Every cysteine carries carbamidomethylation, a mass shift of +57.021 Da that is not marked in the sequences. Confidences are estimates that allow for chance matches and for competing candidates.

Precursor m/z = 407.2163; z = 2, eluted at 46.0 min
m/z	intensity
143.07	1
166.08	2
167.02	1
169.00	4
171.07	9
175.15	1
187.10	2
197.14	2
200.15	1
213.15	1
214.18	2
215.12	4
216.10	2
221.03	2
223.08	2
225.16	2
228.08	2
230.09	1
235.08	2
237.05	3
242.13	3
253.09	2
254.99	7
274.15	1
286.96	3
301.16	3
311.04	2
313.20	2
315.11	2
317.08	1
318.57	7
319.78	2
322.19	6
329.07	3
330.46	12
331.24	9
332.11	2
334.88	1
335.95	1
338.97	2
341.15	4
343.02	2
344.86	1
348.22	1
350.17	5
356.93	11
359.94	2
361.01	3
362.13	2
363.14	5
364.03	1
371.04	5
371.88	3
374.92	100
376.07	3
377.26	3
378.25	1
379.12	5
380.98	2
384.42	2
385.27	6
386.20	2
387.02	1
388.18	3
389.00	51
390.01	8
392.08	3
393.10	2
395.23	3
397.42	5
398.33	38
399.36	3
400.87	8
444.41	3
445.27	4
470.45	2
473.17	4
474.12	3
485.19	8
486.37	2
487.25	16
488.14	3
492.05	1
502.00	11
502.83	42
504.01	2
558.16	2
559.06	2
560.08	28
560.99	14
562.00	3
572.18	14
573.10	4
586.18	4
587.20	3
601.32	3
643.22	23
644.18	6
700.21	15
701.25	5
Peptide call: LGASYFR (confidence 98%)
PTMs: none; Molecular formula: C38H56N10O10; Monoisotopic mass: 812.4181 Da; Precursor mass error: -0.1 ppm; Explained intensity: 21%; Bond coverage: 4 of 6; Termini: one end was not made by the enzyme
Peak labels: 485.19 (y3), 572.18 (y4), 643.22 (y5), 700.21 (y6), 171.07 (b2), 242.13 (b3), 329.07 (b4), 301.16 (a4), 398.33 (precursor-H2O^2+), 486.37 (y3 13C), 573.10 (y4 13C), 644.18 (y5 13C), 701.25 (y6 13C)

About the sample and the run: Sample species: Escherichia coli. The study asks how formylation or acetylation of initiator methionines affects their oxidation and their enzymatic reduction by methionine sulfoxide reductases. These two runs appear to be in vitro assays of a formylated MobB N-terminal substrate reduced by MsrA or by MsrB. Experimental condition: method: C18 nanoLC, Orbitrap Fusion Lumos, positive mode, DDA CID. Digestion of the proteins employed trypsin. Fragmentation was carried out by CID. MS2 resolution: low (0.5 m/z tolerance).